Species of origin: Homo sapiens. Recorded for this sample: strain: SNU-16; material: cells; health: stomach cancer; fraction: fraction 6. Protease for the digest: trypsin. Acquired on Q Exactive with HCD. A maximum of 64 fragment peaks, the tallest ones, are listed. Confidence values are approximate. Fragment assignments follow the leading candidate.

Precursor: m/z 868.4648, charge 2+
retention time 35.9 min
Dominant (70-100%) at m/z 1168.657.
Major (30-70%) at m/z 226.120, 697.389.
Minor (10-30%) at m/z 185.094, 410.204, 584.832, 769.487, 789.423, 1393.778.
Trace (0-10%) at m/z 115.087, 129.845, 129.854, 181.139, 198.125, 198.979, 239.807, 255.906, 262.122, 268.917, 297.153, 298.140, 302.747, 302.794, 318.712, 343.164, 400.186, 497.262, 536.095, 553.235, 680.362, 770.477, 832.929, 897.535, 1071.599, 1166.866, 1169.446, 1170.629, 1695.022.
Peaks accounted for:
| m/z | ion |
|---|---|
| 181.139 | y1 |
| 185.094 | internal-SP |
| 198.125 | internal-PQ-CO |
| 226.120 | internal-PQ |
| 343.164 | b4 |
| 400.186 | internal-QPSS |
| 410.204 | internal-PSPQ |
| 584.832 | y10^2 |
| 697.389 | y12^2 |
| 769.487 | y6 |
| 789.423 | y14^2 |
| 832.929 | y15^2 |
| 897.535 | y7 |
| 1071.599 | y9 |
| 1168.657 | y10 |
| 1393.778 | y12 |
Assignment: ASPSPQPSSQPLQIHR[Label:13C(6)] 99%
PTMs: a heavy SILAC label on R16 | Formula: C68[13C]6H120N24O24 | Precursor mass error: +2.4 ppm | Matched intensity: 74% | From protein: Echinoderm microtubule-associated protein-like 4 (EML4, Q9HC35)